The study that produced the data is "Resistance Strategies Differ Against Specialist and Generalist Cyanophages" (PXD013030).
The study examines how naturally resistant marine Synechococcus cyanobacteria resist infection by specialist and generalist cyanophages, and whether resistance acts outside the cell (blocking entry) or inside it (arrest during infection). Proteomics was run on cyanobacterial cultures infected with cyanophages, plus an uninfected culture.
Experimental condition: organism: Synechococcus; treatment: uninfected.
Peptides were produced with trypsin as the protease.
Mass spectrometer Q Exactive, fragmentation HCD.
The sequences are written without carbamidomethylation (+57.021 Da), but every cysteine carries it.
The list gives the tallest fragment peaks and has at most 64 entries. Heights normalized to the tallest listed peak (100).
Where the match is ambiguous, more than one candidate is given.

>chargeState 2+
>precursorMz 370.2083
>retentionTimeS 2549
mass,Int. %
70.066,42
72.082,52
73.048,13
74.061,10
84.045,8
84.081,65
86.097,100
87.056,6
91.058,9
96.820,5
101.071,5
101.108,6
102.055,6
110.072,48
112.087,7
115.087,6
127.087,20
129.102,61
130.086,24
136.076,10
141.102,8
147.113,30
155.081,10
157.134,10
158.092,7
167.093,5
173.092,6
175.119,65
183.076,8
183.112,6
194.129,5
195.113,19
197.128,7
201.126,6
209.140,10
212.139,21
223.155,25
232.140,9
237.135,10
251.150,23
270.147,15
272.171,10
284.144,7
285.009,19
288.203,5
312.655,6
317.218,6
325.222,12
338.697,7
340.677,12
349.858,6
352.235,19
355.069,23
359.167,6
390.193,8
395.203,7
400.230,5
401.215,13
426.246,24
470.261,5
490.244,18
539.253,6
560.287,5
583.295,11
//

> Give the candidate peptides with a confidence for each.
HVADGIK
Match confidence: fairly high, 85%

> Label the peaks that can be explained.
y1+	147.113
y3+	317.218
b2+	237.135
y1-H2O+	129.102
y1-NH3+	130.086
a2+	209.140
V immonium	72.082
K-NH3 immonium	84.081
L/I immonium	86.097
K immonium	101.108
H immonium	110.072

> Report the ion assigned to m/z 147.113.
m/z 147.113 represents y1+, namely the last residue (K), charge 1+.